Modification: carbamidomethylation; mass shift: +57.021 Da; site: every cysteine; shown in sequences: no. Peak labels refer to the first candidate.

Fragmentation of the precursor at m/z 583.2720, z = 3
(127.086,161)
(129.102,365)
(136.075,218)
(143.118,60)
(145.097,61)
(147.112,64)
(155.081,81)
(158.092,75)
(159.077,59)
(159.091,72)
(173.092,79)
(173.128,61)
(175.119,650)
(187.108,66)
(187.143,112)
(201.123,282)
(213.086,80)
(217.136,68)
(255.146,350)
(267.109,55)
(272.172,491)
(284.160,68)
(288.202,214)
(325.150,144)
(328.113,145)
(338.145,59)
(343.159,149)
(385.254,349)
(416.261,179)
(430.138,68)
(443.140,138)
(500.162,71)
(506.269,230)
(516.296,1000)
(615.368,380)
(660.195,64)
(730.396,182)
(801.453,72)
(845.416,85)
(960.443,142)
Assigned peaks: 175.119 y1, 272.172 y2, 385.254 y3, 516.296 y4, 615.368 y5, 730.396 y6, 845.416 y7, 960.443 y8, 173.092 b2, 158.092 y1-NH3, 255.146 y2-NH3, 155.081 b2-H2O, 343.159 b4-H2O, 145.097 a2, 173.128 internal-SI-CO, 201.123 internal-SI, 213.086 internal-PD, 328.113 internal-PDD, 430.138 internal-CGPD, 443.140 internal-PDDD
Best match: ATTSICGPDDDVMIPR
Est. probability: 0.99
Modifications: only the fixed ones | Chemical formula: C71H118N20O27S2 | Matched intensity: 67% | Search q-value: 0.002 | Protein match: Ureidoglycolate lyase (HYPDE_37693, N0BGE7) | Order not fixed by the main ion series: A1-T2, T3-P8

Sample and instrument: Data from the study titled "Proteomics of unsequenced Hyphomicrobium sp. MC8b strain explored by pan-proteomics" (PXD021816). Material from Hyphomicrobium sp. MC8b was analysed. Conditions of this sample: strain: MC8b; material: cells; medium: mineral minimal medium; time: exponential phase; genome: PRJEB40967. The digestion used trypsin. Acquisition was done on Q Exactive HF.